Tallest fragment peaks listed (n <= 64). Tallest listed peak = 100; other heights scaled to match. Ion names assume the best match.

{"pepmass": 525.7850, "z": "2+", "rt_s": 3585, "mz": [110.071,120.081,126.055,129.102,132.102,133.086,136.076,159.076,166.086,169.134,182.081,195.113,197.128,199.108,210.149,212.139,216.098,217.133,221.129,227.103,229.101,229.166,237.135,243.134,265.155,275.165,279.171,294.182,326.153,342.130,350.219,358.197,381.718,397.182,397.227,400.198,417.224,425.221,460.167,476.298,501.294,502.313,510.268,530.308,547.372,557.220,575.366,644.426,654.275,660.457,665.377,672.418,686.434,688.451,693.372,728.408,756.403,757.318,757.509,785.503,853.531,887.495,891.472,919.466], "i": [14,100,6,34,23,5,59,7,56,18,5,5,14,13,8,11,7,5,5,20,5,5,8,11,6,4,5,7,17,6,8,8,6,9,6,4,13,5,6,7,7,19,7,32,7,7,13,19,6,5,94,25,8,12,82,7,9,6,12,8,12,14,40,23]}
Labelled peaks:
132.102 → y1 +L
358.197 → y3 +PE
887.495 → y7
417.224 → b3 +YPR
530.308 → b4 +L
693.372 → b5 +Y
919.466 → b7 +PE
243.134 → y2-18
400.198 → b3-17
502.313 → a4
665.377 → a5
891.472 → a7
756.403 → internal PRLYPE
136.076 → Imm-Y
Best hit: YPRLYPEL (95%)
Modifications: none | Molecular formula: C51H75N11O13 | Calculated monoisotopic mass: 1049.5546 Da | Precursor mass error: +0.8 ppm | Explained intensity: 42% | Bonds covered: 5 of 7 | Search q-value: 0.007 | From protein: Syntenin-1 (SDCBP, O00560) | Position in protein: 46-53 | Neutral mass: 1049.555 Da | Order not shown by the fragments: P2-R3, P6-E7

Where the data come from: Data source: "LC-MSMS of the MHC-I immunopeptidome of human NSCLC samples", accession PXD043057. The sample was sourced from Homo sapiens. Undigested sample; no protease applied. What were the spectra measured on? orbitrap.